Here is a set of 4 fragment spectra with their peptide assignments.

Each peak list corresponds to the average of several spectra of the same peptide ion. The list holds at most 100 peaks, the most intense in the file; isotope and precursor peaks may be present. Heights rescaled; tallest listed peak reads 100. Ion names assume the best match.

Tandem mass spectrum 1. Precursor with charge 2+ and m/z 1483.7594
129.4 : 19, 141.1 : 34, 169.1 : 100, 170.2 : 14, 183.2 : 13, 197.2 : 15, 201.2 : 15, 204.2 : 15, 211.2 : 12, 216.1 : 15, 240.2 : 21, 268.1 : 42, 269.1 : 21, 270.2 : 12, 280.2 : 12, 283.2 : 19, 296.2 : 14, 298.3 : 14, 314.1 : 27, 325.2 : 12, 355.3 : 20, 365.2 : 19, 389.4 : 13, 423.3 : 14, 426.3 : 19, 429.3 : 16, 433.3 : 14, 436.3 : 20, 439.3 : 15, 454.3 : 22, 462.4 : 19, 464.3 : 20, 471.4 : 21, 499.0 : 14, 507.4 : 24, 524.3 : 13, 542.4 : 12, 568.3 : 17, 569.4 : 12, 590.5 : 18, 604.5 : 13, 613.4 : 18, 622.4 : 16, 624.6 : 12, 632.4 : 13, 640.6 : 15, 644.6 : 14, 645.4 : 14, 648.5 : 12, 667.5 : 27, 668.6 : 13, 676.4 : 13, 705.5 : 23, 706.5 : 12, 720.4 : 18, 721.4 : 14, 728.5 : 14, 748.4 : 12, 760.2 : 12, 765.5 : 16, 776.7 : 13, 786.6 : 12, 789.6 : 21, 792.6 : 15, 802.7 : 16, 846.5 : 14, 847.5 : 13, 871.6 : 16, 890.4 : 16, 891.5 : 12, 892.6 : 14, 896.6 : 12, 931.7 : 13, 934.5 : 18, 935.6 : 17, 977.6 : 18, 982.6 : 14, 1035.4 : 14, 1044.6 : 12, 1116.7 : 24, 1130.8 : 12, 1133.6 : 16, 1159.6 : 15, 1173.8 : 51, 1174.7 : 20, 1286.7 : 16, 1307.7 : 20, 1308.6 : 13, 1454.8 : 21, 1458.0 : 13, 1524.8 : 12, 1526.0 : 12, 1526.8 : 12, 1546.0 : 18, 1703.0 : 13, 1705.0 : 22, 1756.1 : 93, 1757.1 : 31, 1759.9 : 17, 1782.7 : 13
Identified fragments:
436.3: y3
507.4: y4
720.4: y6
890.4: y8
977.6: y9
1173.8: y11
1286.7: y12
1546.0: y15
1756.1: y17
216.1: b2
765.5: b7
462.4: b4-H2O
676.4: b6-H2O
748.4: b7-NH3
846.5: b8-H2O
1174.7: y11 isotope
1757.1: y17 isotope
Putative IDs:
  NTTYVDAVM(ox)TVPLGAMLPVSGINVAFNR 90%
Modified residues: oxidation on M9
Molecular formula: C131H212N34O40S2

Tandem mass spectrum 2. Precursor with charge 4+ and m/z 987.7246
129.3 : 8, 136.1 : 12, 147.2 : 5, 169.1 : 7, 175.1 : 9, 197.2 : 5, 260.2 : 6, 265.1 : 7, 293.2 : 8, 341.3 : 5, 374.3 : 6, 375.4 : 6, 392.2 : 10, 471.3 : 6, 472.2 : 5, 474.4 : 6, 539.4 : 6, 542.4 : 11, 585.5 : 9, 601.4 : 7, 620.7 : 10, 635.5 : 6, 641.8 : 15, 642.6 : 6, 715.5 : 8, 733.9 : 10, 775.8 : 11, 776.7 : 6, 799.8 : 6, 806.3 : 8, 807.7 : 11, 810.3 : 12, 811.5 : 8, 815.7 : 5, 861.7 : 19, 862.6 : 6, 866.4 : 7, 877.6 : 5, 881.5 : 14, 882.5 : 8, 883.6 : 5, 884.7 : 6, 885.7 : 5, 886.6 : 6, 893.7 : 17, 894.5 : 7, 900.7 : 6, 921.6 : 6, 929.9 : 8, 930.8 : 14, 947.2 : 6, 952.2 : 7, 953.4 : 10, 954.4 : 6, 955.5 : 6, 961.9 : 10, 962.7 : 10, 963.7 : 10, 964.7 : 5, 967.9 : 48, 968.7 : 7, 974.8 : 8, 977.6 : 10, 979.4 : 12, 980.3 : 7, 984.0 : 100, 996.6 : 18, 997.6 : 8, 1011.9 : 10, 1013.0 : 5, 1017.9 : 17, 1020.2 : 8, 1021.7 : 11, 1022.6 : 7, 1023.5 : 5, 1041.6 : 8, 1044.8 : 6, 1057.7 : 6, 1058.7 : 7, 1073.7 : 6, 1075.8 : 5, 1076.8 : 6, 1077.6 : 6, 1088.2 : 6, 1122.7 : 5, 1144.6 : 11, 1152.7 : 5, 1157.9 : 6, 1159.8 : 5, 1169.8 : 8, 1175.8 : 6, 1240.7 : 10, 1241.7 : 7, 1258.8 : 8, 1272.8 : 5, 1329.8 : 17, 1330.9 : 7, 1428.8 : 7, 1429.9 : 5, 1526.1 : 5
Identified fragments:
175.1: y1
1169.8: y10
585.5: y10++
733.9: y13++
807.7: y14++
893.7: y16++
961.9: y17++
641.8: y17+++
1272.8: y22++
1017.9: y26+++
1258.8: b33+++
542.4: b5-NH3
810.3: b7-NH3
881.5: b8-NH3
136.1: Y immonium
811.5: b7-NH3 isotope
882.5: b8-NH3 isotope
Putative IDs:
  QVMEAMHAPVYFETYEVHGDM(ox)PTVPAEVIESIRR 90%
Modified residues: oxidation on M21
Molecular formula: C174H267N45O54S3

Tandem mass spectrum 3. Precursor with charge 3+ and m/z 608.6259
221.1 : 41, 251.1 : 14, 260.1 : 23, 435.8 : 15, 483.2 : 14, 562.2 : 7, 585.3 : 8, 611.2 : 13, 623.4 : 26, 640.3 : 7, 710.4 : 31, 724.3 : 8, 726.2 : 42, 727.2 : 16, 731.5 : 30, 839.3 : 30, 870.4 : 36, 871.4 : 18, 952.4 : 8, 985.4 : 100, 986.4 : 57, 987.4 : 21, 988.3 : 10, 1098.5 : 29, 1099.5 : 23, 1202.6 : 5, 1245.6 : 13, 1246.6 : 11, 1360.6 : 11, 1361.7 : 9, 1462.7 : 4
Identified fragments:
260.1: y2
710.4: y6
870.4: y7
435.8: y7++
985.4: y8
1098.5: y9
1245.6: y10
623.4: y10++
1360.6: y11
731.5: y12++
562.2: b5-NH3
726.2: b6 or b12++
839.3: b7 or b14++
871.4: y7 isotope
986.4: y8 isotope
1099.5: y9 isotope
1246.6: y10 isotope
1361.7: y11 isotope
Putative IDs:
  NTFTDFIDC(cam)AEHLIK 99%
Modified residues: carbamidomethylation on C9
Molecular formula: C81H122N20O26S

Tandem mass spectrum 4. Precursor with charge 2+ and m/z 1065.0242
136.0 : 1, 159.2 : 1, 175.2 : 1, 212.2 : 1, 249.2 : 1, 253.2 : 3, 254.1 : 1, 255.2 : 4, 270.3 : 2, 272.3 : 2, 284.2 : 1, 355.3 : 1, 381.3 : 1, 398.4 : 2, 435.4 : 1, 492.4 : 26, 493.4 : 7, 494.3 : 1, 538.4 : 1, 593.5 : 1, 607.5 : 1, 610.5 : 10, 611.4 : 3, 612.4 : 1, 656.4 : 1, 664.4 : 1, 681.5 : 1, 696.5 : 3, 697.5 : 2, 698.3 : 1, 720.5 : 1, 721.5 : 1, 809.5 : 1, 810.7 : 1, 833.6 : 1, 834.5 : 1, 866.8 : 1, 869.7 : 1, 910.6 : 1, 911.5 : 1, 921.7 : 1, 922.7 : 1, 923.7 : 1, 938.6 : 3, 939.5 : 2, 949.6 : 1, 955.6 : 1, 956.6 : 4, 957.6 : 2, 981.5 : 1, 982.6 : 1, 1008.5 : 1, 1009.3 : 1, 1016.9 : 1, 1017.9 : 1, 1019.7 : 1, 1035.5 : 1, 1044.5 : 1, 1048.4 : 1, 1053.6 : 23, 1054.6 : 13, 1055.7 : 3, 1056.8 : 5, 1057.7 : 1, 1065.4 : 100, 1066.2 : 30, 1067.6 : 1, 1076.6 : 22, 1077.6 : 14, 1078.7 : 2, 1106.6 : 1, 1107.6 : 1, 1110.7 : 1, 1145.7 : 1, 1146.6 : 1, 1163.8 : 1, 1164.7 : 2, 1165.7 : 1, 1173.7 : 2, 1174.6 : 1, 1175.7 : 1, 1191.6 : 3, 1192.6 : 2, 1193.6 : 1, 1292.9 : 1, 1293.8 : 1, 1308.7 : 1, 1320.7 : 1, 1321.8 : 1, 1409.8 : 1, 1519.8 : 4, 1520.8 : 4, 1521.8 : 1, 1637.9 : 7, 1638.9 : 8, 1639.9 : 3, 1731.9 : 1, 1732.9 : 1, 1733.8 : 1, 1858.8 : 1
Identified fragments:
175.2: y1
272.3: y2
435.4: y3
492.4: y4
607.5: y5
720.5: y6
833.6: y7
1019.7: y8
1076.6: y9
1191.6: y10
1320.7: y11
1519.8: y13
1731.9: y15
270.3: b2
398.4: b3
610.5: b5
681.5: b6
809.5: b7
938.6: b8
1053.6: b9
1110.7: b10
1409.8: b12
1637.9: b14
255.2: y2-NH3
1173.7: y10-H2O
253.2: b2-NH3
381.3: b3-NH3
593.5: b5-NH3
664.4: b6-NH3
1035.5: b9-H2O
696.5: b12-H2O++
910.6: a8
1056.8: p-NH3++
159.2: W immonium
493.4: y4 isotope
611.4: b5 isotope
721.5: y6 isotope
939.5: b8 isotope
1054.6: b9 isotope
1077.6: y9 isotope
1192.6: y10 isotope
1321.8: y11 isotope
1520.8: y13 isotope
1638.9: b14 isotope
1732.9: y15 isotope
Putative IDs:
  LRQPDAQEN(deam)GWLLDGYPR 99%
Modified residues: deamidation on N9
Molecular formula: C94H141N27O30

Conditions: The sample derives from Zea mays. Precursor fragmentation: HCD. Fragment masses are of low resolution, good to about 0.5 m/z.